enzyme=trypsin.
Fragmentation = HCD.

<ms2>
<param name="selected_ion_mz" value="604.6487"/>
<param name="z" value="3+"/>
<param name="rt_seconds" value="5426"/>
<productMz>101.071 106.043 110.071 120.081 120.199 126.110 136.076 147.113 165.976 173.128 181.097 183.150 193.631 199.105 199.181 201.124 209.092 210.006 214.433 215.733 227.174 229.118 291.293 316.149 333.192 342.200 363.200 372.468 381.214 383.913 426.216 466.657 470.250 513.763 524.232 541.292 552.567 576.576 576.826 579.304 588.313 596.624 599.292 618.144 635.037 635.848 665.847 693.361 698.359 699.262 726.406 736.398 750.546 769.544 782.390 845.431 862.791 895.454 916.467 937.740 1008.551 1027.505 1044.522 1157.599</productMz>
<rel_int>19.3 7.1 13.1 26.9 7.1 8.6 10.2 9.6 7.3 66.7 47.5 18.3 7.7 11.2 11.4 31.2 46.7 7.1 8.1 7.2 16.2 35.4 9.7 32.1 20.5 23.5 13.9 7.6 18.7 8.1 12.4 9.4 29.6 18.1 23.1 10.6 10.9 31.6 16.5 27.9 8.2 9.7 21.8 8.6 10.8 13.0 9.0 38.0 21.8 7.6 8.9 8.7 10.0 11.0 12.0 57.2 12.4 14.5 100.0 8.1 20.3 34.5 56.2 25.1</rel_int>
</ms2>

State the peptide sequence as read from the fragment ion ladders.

The neutral mass of the precursor (m/z 604.6487, 3+) is 1810.924 Da.

y series from the C-terminal end, starting value H2O + H+ (19.018):
y1 147.113: +128.095 = K
y2 333.192: +186.079 = W
y3 470.250: +137.058 = H
y4 599.292: +129.042 = E
y5 698.359: +99.067 = V
y6 845.431: +147.072 = F
y7 916.467: +71.036 = A
y8 1044.522: +128.055 = Q
y9 1157.599: +113.077 = L/I
From the last y ion to the intact peptide (MH+): 654.33 = a gap that this step does not resolve

Sequence with mass gaps: [gap 654.33]LQAFVEHWK. L = Leu or Ile.

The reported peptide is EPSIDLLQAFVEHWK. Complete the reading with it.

654.33 = EPSIDL (calculated 654.322)
Whole peptide: calculated 1810.925 Da, measured 1810.924.

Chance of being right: 0.99
Peak annotations: {"101.07": "Imm-Q", "110.07": "Imm-H", "120.08": "Imm-F", "147.11": "y1", "173.13": "int SI-CO", "199.11": "a2", "199.18": "int LL-CO", "201.12": "int SI", "209.09": "b2-H2O", "227.17": "int LL", "229.12": "int ID", "316.15": "int SID", "333.19": "y2", "342.20": "int IDL", "470.25": "y3", "513.76": "y8-H2O 2+", "524.23": "b5-H2O", "579.30": "y9 2+", "599.29": "y4", "635.85": "y10 2+", "693.36": "y11 2+", "698.36": "y5", "845.43": "y6", "916.47": "y7", "1027.51": "y8-NH3", "1044.52": "y8", "1157.60": "y9"}